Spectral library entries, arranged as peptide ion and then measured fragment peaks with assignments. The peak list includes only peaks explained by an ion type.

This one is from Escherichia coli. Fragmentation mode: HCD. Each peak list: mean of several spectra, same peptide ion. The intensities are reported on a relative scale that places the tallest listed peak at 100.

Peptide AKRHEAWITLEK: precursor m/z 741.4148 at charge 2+
110.072 22 immonium H
129.102 96 y1-H2O
130.087 37 y1-NH3
147.113 78 y1
159.092 10 immonium W
243.135 9 LE internal
258.146 66 y2-H2O
276.156 72 y2
344.182 8 TLE internal
356.241 22 b3
389.240 52 y3
440.233 29 b7^2+
490.288 80 y4
493.300 7 b4
496.776 47 b8^2+
538.294 68 b9-H2O^2+
547.303 86 b9^2+
594.837 48 b10-H2O^2+
603.375 19 y5
603.841 75 b10^2+
622.343 24 b5
641.850 7 y10^2+
659.360 11 b11-H2O^2+
668.363 100 b11^2+
693.381 22 b6
732.417 42 parent-H2O^2+
732.912 47 parent-H2O^2+ 13C
789.451 11 y6
851.462 13 a7
860.488 13 y7
879.461 43 b7
964.549 37 a8
992.544 69 b8
1065.594 9 a9
1075.581 29 b9-H2O
1093.593 29 b9
1126.592 17 y9
1178.681 26 a10
1206.676 45 b10
1307.721 10 a11
1335.720 45 b11
Reliability: almost certain

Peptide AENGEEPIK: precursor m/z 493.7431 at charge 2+
102.055 49 immonium E
129.103 45 y1-H2O
130.087 38 y1-NH3
147.113 64 y1
159.077 19 GE-CO internal
172.072 7 NG internal
173.092 100 a2
183.150 21 PI-CO internal
187.072 8 GE internal
199.108 5 EP-CO internal
201.087 41 b2
211.145 12 PI internal
226.083 7 EN-H2O internal
227.103 4 EP internal
244.094 4 EN internal
260.197 13 y2
339.240 3 y3-H2O
357.250 65 y3
468.283 18 y4-H2O
486.293 12 y4
672.358 20 y6
769.375 12 y7-NH3
786.400 29 y7
Reliability: almost certain

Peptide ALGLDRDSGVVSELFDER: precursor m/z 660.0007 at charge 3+
157.133 80 a2
158.092 16 y1-NH3
175.119 54 y1
185.128 75 b2
242.149 11 b3
284.196 17 LGL internal
304.161 100 y2
419.187 18 y3
566.256 46 y4
679.341 48 y5
808.382 31 y6
885.440 42 b9
895.413 87 y7
897.432 26 y16^2+
956.514 32 a10
984.509 76 b10
994.485 22 y8
1083.581 14 b11
Reliability: almost certain

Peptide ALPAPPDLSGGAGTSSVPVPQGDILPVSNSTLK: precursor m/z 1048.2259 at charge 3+
129.103 7 y1-H2O
147.113 7 y1
157.134 9 a2
185.129 8 b2
198.124 9 PQ-CO internal
226.119 41 PQ internal
260.197 5 y2
282.181 19 b3
283.141 11 PQG internal
310.140 8 PPD internal
325.224 6 a4
353.219 16 b4
398.166 43 PQGD internal
423.228 9 PPDL internal
448.278 4 y4
510.256 6 PPDLS internal
511.252 27 PQGDI internal
562.321 5 y5
594.292 5 PVPQGD internal
649.353 17 y6
726.395 9 y14-NH3^2+
734.906 74 y14^2+
775.438 7 b8
828.452 4 y8-NH3
845.475 100 y8
958.560 29 y9
1071.645 13 y10
1186.664 5 y11
1243.692 27 y12
1361.677 6 b16-H2O
1460.733 5 b17-H2O
1468.804 40 y14
1478.750 10 b17
1664.923 18 y16
1674.869 4 b19
Reliability: almost certain